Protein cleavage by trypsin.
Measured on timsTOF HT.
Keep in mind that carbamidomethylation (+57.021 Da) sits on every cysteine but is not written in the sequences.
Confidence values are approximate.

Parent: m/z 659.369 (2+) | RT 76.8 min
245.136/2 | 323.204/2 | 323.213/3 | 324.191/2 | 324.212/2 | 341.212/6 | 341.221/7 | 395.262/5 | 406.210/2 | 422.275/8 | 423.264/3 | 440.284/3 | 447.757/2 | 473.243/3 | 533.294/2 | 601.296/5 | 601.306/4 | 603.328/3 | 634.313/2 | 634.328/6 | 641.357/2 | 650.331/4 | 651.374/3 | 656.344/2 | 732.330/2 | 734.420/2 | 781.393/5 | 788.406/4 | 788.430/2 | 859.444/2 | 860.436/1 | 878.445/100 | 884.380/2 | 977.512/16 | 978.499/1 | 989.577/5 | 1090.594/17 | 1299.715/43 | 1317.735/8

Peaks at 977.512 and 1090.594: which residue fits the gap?
They sit 113.082 apart, and that matches leucine or isoleucine (L/I) (residue mass 113.084).

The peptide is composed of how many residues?
11 residues.

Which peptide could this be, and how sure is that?
QVLVPFVEQMK
Confidence: secure, 99%
Also possible: none close

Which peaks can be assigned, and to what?
y(3) = 406.210; y(5) = 634.328; y(6) = 781.393; y(7) = 878.445; y(8) = 977.512; y(9) = 1090.594; b(3) = 341.221; b(4) = 440.284; y(7)-H2O = 860.436; b(3)-H2O = 323.204; b(3)-NH3 = 324.191; b(4)-H2O = 422.275; b(4)-NH3 = 423.264; PFVE internal = 473.243; PFVEQ internal = 601.296

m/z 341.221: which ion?
At m/z 341.221 the ion is b(3), which denotes the first 3 residues (QVL), charge 1+.

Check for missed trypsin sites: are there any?
Missed sites: 0.

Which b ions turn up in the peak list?
b3 and b4.